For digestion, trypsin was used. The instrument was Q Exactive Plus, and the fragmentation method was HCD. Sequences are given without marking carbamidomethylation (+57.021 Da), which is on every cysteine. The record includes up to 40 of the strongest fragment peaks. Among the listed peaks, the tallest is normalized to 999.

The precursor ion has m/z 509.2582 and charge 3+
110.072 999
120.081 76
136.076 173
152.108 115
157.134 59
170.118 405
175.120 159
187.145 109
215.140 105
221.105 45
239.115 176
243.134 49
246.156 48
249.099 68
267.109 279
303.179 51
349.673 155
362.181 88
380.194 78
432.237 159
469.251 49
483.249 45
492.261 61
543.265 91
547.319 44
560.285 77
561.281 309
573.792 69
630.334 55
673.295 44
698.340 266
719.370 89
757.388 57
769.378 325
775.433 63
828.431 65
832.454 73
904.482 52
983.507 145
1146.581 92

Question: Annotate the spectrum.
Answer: 175.120 = y1, 246.156 = y2, 432.237 = y3, 561.281 = y4, 698.340 = y5, 349.673 = y5++, 769.378 = y6, 983.507 = y7, 492.261 = y7++, 1146.581 = y8, 573.792 = y8++, 630.334 = y9++, 267.109 = b2, 380.194 = b3, 543.265 = b4, 757.388 = b5, 828.431 = b6, 483.249 = b7++, 249.099 = b2-H2O, 362.181 = b3-H2O, 239.115 = a2, 215.140 = int. EL-CO, 243.134 = int. EL, 110.072 = immonium H, 136.076 = immonium Y

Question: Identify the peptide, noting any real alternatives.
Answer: {"HELYK[hydroxyisobutyryl]AHEWAR": 0.90}

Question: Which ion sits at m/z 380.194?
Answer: m/z 380.194 is assigned as b3, that is, the first 3 residues (HEL), charge 1+.

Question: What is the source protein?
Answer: Secernin-1 (Scrn1, Q9CZC8), residues 345 to 355.

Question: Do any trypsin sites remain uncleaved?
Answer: Zero.

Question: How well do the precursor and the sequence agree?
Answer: The theoretical value, m/z 509.2564, yields a relative error of +3.5 ppm.